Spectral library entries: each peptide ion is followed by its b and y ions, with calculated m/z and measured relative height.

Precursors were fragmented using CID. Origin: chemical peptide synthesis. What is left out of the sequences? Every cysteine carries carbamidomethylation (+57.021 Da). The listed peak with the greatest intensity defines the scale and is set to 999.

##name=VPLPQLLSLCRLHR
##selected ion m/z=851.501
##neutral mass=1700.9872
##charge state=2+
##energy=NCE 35
* 1527.883 999 b13
* 696.898 845 y11++
* 801.967 736 y13++
* 764.445 425 b13++
* 761.492 384 b7
* 753.440 350 y12++
* 581.363 278 y4
* 741.394 201 y5
* 425.262 196 y3
* 1277.740 193 b11
* 1054.594 187 y8
* 648.372 144 y10++
* 648.408 144 b6
* 1390.824 139 b12
* 312.178 136 y2
* 1392.789 130 y11
* 941.510 115 y7
* 407.265 101 b4
* 584.343 85 y9++
* 961.608 83 b9
* 535.324 77 b5
* 310.213 76 b3
* 639.374 60 b11++
* 1121.639 43 b10
* 471.259 41 y7++
* 1505.873 31 y12
* 1167.678 29 y9
* 1295.736 29 y10
* 854.478 23 y6
* 1602.926 4 y13
END

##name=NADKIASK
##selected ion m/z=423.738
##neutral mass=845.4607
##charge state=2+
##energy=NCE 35
* 366.716 999 y7++
* 661.388 898 y6
* 418.266 606 y4
* 305.182 605 y3
* 546.361 542 y5
* 234.145 406 y2
* 301.114 340 b3
* 613.330 310 b6
* 700.362 309 b7
* 147.113 251 y1
* 186.087 247 b2
* 732.425 235 y7
* 542.293 203 b5
* 331.198 131 y6++
* 273.684 82 y5++
* 429.209 65 b4
* 350.685 58 b7++
* 307.169 23 b6++
* 215.108 22 b4++
* 271.650 17 b5++
END

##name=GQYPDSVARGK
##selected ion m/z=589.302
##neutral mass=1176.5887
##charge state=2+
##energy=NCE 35
* 829.453 999 y8
* 496.762 606 y9++
* 617.373 248 y6
* 349.151 171 b3
* 415.230 159 y8++
* 992.516 143 y9
* 186.087 137 b2
* 431.272 71 y4
* 732.400 57 y7
* 561.230 52 b5
* 974.469 41 b9
* 530.341 29 y5
* 360.235 23 y3
* 747.331 15 b7
* 366.704 14 y7++
* 204.134 9 y2
* 1031.490 8 b10
* 818.368 7 b8
* 648.262 6 b6
* 446.203 4 b4
* 516.249 4 b10++
* 309.190 3 y6++
* 265.674 1 y5++
* 560.791 1 y10++
END

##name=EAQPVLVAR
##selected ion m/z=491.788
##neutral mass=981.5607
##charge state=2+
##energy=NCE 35
* 654.430 999 y6
* 345.224 473 y3
* 246.156 448 y2
* 458.309 303 y4
* 327.719 242 y6++
* 329.146 128 b3
* 391.748 127 y7++
* 782.488 36 y7
* 737.419 29 b7
* 557.377 28 y5
* 175.119 27 y1
* 638.351 19 b6
* 201.087 14 b2
* 525.267 9 b5
* 808.456 6 b8
* 279.192 3 y5++
* 427.266 3 y8++
* 426.198 2 b4
* 853.525 1 y8
END

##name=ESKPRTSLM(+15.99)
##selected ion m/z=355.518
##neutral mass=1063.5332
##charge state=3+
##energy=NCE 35
* 424.737 999 y7++
* 467.217 279 y4
* 217.082 206 b2
* 442.230 151 b4
* 450.251 131 b8++
* 166.053 74 y1
* 312.163 61 y5++
* 468.253 55 y8++
* 393.709 34 b7++
* 279.137 21 y2
* 299.669 14 b5++
* 173.092 7 b3++
* 699.378 6 b6
* 345.177 4 b3
* 598.331 2 b5
* 623.318 2 y5
* 720.371 1 y6
* 366.169 1 y3
END

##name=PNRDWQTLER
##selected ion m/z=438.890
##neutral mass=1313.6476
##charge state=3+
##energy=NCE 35
* 518.293 999 y4
* 609.305 550 y9++
* 399.188 417 b6++
* 417.246 365 y3
* 483.231 281 b4
* 335.159 206 b5++
* 242.119 193 b4++
* 304.162 180 y2
* 552.283 156 y8++
* 669.310 103 b5
* 646.352 99 y5
* 175.119 90 y1
* 416.719 73 y6++
* 570.775 57 b9++
* 797.369 57 b6
* 368.204 52 b3
* 832.431 42 y6
* 259.650 40 y4++
* 449.712 35 b7++
* 506.254 33 b8++
* 212.103 29 b2
* 184.606 18 b3++
* 209.126 16 y3++
* 323.680 15 y5++
* 474.233 12 y7++
* 898.417 10 b7
* 947.458 4 y7
* 1011.501 2 b8
END

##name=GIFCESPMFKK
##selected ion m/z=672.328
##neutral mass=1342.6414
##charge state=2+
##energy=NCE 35
* 587.275 999 y9++
* 650.369 261 y5
* 737.401 251 y6
* 866.444 236 y7
* 1026.475 203 y8
* 513.741 169 y8++
* 1173.543 110 y9
* 1069.448 76 b9
* 422.276 49 y3
* 607.254 40 b5
* 1197.543 35 b10
* 275.208 34 y2
* 922.380 29 b8
* 318.181 27 b3
* 599.275 27 b10++
* 369.204 24 y6++
* 694.286 22 b6
* 478.212 19 b4
* 553.317 17 y4
* 791.339 11 b7
* 1286.627 1 y10
END

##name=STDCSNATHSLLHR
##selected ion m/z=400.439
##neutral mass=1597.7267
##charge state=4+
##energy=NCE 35
* 467.764 999 y8++
* 432.246 963 y7++
* 432.547 963 y11+++
* 568.302 810 y10++
* 381.722 538 y6++
* 189.087 443 b2
* 524.786 411 y9++
* 379.204 322 y10+++
* 504.572 273 y13+++
* 312.178 222 y2
* 312.179 222 y8+++
* 648.317 100 y11++
* 175.119 100 y1
* 425.262 97 y3
* 313.193 96 y5++
* 350.193 94 y9+++
* 464.145 93 b4
* 551.177 91 b5
* 625.378 69 y5
* 304.114 60 b3
* 487.685 57 b9++
* 254.817 55 y6+++
* 288.500 50 y7+++
* 213.135 42 y3++
* 665.220 41 b6
* 538.346 36 y4
* 587.743 29 b11++
* 269.677 29 y4++
* 475.546 28 b13+++
* 531.201 24 b10++
* 156.593 22 y2++
* 644.285 15 b12++
* 209.131 15 y5+++
* 712.815 11 b13++
* 142.425 11 y3+++
* 705.831 9 y12++
* 736.257 7 b7
* 180.120 5 y4+++
* 762.437 4 y6
* 837.304 1 b8
* 863.485 1 y7
END

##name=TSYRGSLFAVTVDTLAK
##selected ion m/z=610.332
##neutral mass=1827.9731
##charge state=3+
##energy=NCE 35
* 747.425 999 y7
* 592.309 813 b11++
* 541.785 625 b10++
* 646.377 623 y6
* 492.251 406 b9++
* 547.309 370 y5
* 532.803 353 y10++
* 846.493 295 y8
* 632.861 284 y12++
* 983.495 250 b9
* 456.732 134 b8++
* 806.422 119 b15++
* 841.941 114 b16++
* 423.750 111 y8++
* 917.530 106 y9
* 912.457 104 b8
* 699.357 97 b13++
* 765.389 85 b7
* 641.843 80 b12++
* 374.216 79 y7++
* 432.282 77 y4
* 459.269 56 y9++
* 1082.563 56 b10
* 749.880 39 b14++
* 589.345 37 y11++
* 218.150 37 y2
* 820.954 32 y15++
* 652.305 22 b6
* 331.234 18 y3
* 383.198 17 b7++
* 508.251 13 b4
* 1064.599 12 y10
* 864.470 12 y16++
* 739.422 8 y14++
* 661.372 7 y13++
* 189.087 5 b2
* 283.140 5 b5++
* 274.158 5 y5++
* 352.150 5 b3
* 254.629 2 b4++
* 1177.683 2 y11
* 1183.611 1 b11
END

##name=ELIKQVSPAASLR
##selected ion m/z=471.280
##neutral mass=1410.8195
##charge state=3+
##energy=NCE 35
* 307.685 999 y6++
* 614.362 550 y6
* 351.201 222 y7++
* 399.740 162 b7++
* 798.472 114 b7
* 446.272 110 y4
* 528.812 67 y10++
* 517.309 59 y5
* 375.235 54 y3
* 585.354 43 y11++
* 701.394 41 y7
* 483.785 29 b9++
* 484.313 29 b4
* 519.303 28 b10++
* 711.440 26 b6
* 356.218 21 b3
* 356.224 21 b6++
* 448.266 18 b8++
* 243.134 12 b2
* 288.203 9 y2
* 800.462 8 y8
* 223.640 6 y4++
* 612.372 6 b5
* 562.819 4 b11++
* 619.361 3 b12++
* 464.764 3 y9++
* 175.119 3 y1
* 641.896 2 y12++
* 188.121 1 y3++
* 259.158 1 y5++
* 966.562 1 b9
* 928.521 1 y9
END

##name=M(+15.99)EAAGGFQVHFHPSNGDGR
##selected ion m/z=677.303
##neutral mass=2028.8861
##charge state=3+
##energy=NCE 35
* 842.370 999 b16++
* 806.374 896 y15++
* 877.411 761 y17++
* 664.796 574 b12++
* 348.122 183 b3
* 702.317 175 y7
* 777.863 158 y14++
* 611.789 141 y11++
* 562.255 119 y10++
* 605.264 107 y6
* 941.933 101 y18++
* 596.266 86 b11++
* 277.085 84 b2
* 419.159 73 b4
* 232.140 70 y2
* 713.322 69 b13++
* 808.329 60 b8
* 839.375 60 y8
* 476.181 51 b5
* 533.202 27 b6
* 928.394 26 b18++
* 347.167 26 y3
* 986.444 23 y9
* 813.860 20 b15++
* 351.662 20 y7++
* 1123.503 20 y10
* 493.726 20 y9++
* 1328.584 18 b12
* 420.191 17 y8++
* 522.732 16 b10++
* 1044.457 16 b10
* 404.189 13 y4
* 675.819 4 y12++
* 1350.630 3 y12
* 1222.571 3 y11
* 1191.525 2 b11
END

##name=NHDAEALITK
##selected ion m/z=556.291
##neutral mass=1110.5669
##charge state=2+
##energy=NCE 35
* 860.472 999 y8
* 499.269 504 y9++
* 252.109 415 b2
* 745.445 361 y7
* 864.421 209 b8
* 751.337 165 b7
* 248.160 155 y2
* 545.366 123 y5
* 367.136 105 b3
* 674.408 103 y6
* 361.245 84 y3
* 474.329 66 y4
* 965.469 59 b9
* 638.253 58 b6
* 567.216 44 b5
* 438.173 42 b4
* 483.238 27 b9++
* 376.172 13 b7++
* 432.714 10 b8++
* 430.740 2 y8++
* 319.630 2 b6++
* 997.531 2 y9
* 373.226 1 y7++
* 273.186 1 y5++
* 284.112 1 b5++
END

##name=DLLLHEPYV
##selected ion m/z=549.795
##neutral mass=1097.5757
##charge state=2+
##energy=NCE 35
* 981.504 999 b8
* 757.388 438 y6
* 491.256 426 b8++
* 870.472 424 y7
* 435.740 274 y7++
* 229.118 243 b2
* 342.202 210 b3
* 644.304 200 y5
* 721.388 171 b6
* 818.441 143 b7
* 378.202 120 y3
* 592.345 111 b5
* 507.245 77 y4
* 455.286 77 b4
* 281.150 76 y2
* 983.556 62 y8
* 409.724 42 b7++
* 379.198 23 y6++
* 361.198 1 b6++
* 322.656 1 y5++
END